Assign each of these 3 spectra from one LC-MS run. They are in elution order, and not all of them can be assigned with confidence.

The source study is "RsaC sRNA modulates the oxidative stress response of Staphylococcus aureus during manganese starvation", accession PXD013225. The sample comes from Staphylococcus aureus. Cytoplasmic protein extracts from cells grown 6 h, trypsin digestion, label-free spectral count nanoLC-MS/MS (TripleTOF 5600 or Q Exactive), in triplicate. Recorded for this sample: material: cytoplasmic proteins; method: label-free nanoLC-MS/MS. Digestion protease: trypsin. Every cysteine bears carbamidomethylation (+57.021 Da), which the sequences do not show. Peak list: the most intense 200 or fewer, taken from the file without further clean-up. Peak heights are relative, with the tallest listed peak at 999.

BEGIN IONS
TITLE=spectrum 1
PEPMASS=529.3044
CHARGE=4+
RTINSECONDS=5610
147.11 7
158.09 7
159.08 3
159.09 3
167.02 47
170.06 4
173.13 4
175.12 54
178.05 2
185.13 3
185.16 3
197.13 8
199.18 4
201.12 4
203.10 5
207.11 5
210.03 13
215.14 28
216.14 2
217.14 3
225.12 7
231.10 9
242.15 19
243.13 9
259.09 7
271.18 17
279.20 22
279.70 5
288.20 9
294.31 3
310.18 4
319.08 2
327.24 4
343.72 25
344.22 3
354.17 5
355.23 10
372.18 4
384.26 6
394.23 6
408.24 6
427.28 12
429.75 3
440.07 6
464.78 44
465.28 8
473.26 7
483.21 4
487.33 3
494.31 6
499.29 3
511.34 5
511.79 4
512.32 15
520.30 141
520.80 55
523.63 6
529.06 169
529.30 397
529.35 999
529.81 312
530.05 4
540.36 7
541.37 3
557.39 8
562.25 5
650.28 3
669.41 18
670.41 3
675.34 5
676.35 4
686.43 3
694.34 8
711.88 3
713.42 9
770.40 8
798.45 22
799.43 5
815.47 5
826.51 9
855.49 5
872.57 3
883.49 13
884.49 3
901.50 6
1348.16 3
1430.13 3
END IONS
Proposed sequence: unassigned

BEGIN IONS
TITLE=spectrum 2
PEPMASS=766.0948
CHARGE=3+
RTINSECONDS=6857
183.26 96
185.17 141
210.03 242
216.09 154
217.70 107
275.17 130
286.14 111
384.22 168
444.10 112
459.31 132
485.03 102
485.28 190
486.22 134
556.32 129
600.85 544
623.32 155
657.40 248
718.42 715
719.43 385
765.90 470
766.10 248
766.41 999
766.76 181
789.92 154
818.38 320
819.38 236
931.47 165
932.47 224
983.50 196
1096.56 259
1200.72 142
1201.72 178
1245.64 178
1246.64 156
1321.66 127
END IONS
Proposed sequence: unidentified

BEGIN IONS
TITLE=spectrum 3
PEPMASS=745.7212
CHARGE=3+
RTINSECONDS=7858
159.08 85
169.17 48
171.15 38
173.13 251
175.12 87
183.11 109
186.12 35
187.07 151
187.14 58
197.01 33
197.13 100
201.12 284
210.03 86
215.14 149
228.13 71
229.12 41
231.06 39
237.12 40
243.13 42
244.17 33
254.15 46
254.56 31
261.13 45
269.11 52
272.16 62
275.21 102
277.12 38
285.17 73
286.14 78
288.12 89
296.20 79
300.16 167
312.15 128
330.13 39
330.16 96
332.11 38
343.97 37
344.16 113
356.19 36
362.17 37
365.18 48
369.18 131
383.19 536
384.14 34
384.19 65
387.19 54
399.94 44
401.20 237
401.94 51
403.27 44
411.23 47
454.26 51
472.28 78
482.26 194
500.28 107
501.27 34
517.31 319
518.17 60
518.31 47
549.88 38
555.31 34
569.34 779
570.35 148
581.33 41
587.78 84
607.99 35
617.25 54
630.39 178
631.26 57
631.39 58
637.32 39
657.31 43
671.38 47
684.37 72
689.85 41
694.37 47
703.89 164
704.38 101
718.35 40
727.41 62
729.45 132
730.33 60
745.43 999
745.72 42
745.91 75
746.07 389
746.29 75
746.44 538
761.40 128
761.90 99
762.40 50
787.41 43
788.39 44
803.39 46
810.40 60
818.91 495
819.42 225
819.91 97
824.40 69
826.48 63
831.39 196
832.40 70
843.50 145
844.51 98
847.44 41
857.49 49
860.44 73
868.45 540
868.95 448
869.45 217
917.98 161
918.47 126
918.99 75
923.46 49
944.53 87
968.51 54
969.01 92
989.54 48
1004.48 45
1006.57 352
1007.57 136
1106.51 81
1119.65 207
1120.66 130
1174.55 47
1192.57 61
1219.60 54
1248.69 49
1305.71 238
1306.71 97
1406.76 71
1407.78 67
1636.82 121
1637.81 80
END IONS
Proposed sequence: no peptide assigned